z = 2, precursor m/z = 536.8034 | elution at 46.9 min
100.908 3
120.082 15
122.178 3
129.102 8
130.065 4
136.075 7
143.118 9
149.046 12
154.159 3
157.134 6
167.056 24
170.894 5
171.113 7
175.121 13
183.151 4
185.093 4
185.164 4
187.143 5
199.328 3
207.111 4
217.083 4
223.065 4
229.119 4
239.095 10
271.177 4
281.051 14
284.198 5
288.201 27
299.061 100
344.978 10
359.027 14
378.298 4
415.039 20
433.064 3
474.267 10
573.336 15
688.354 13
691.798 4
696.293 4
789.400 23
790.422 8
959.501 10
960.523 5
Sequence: LGITDVADLR (0.99)
PTMs: none; Formula: C46H81N13O16; Calculated mass: 1071.5924 Da; Precursor error: -0.2 ppm; Bonds covered: 8 of 9; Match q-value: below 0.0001; Species: Mycobacterium tuberculosis; Neutral mass: 1071.592 Da; Residues the ladder does not order: A7-D8
Interpreted peaks: 175.121 y1 | 288.201 y2 | 474.267 y4 | 573.336 y5 | 688.354 y6 | 789.400 y7 | 959.501 y9 | 171.113 b2 | 284.198 b3 | 271.177 y2-NH3 | 143.118 a2

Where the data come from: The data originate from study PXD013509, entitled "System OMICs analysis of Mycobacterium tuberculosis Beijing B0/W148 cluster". The biological material was derived from Mycobacterium tuberculosis. Experimental condition: material: cells; medium: Middlebrook 7H9 with OADC; extract: whole-cell lysate, in-gel trypsin digest. The digestion used trypsin. Instrument used: Q Exactive.